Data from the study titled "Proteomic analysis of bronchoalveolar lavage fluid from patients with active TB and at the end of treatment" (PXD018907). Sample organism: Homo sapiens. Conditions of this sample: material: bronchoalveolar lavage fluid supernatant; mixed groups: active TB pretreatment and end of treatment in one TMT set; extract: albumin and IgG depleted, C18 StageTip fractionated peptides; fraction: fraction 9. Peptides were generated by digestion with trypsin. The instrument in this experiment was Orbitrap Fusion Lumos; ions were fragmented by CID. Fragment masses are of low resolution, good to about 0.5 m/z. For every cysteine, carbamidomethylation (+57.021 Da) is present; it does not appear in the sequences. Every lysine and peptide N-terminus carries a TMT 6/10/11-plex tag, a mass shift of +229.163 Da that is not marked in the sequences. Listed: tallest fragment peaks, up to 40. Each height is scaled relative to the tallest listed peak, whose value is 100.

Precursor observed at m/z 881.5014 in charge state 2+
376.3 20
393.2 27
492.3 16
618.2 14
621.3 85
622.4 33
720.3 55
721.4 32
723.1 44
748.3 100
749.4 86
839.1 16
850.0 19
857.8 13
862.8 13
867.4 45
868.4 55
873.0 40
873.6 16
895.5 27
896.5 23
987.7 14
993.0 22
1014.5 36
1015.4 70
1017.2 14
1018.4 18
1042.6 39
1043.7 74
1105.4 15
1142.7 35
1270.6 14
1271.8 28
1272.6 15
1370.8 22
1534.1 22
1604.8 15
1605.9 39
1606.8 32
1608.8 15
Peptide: YVEVFFPQFK (firm)
Modifications: only the fixed ones
Error: -1.4 ppm
Measured neutral mass: 1760.988 Da
Order taken from the database: P7-F9
Peak identities:
* 376.3 = y(1)
* 393.2 = b(1)
* 492.3 = b(2)
* 621.3 = b(3)
* 622.4 = b(3) iso1
* 720.3 = b(4)
* 721.4 = b(4) iso1
* 748.3 = y(4)
* 867.4 = b(5)
* 895.5 = y(5)
* 1014.5 = b(6)
* 1042.6 = y(6)
* 1270.6 = y(8)